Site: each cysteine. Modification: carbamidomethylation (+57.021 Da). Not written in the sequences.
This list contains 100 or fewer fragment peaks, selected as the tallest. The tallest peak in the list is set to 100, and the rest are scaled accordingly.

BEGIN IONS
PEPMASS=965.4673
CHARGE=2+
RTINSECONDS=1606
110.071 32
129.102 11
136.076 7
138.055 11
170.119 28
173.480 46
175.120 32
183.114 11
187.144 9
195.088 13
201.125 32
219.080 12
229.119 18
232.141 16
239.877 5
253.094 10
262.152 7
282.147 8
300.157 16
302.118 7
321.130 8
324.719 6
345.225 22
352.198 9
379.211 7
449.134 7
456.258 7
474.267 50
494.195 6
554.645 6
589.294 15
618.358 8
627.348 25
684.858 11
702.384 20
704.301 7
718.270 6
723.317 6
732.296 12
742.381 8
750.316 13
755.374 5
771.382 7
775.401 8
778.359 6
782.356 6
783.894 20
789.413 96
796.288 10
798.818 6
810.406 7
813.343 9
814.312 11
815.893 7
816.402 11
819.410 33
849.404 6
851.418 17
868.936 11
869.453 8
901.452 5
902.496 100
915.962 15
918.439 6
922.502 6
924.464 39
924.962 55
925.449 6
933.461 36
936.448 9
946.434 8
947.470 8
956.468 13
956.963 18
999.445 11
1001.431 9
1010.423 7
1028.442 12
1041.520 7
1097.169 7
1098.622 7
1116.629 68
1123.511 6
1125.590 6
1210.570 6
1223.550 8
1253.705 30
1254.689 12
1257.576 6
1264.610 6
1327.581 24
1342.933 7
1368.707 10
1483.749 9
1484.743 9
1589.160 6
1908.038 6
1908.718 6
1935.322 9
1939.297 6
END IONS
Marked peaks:
175.120: y1 +R
232.141: y2 +G
345.225: y3 +L
474.267: y4 +E
589.294: y5 +D
702.384: y6 +L
789.413: y7 +S
902.496: y8 +L
1116.629: y9 +K(+86.04)
1253.705: y10 +H
627.348: y10^2
1368.707: y11 +D
684.858: y11^2
1483.749: y12 +D
742.381: y12^2
815.893: y13^2 +M(+15.99)
851.418: y14^2 +A
229.119: b2 +EV
300.157: b3 +A
814.312: b7
1028.442: b8 +K(+86.04)
456.258: y4-H2O
1098.622: y9-H2O
783.894: y13-CH4SO^2
819.410: y14-CH4SO^2
282.147: b3-H2O
796.288: b7-H2O
1010.423: b8-H2O
1123.511: b9-H2O
201.125: a2
956.468: prec-H2O^2
956.963: prec-NH3^2
219.080: internal-AM(+15.99)
253.094: internal-DH
352.198: internal-HK(+86.04)
449.134: internal-AM(+15.99)DD
110.071: immonium H
1484.743: y12 13C
Ranked matches:
1. EVAM(+15.99)DDHK(+86.04)LSLDELGR | 90%
Mods: oxidation on M4 and hydroxyisobutyrylation on K8
Molecular formula: C80H132N22O31S
Error: +2.6 ppm
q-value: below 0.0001
Protein match: Sodium/potassium-transporting ATPase subunit alpha-2 (Atp1a2, Q6PIE5)
Position in protein: 36-51
Measured neutral mass: 1928.920 Da
Order not fixed by the main ion series: E1-V2

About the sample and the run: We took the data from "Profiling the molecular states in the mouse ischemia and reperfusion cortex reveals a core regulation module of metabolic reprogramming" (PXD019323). Taxonomy: Mus musculus. The digest was prepared with trypsin. Data were collected with HCD fragmentation on Q Exactive Plus.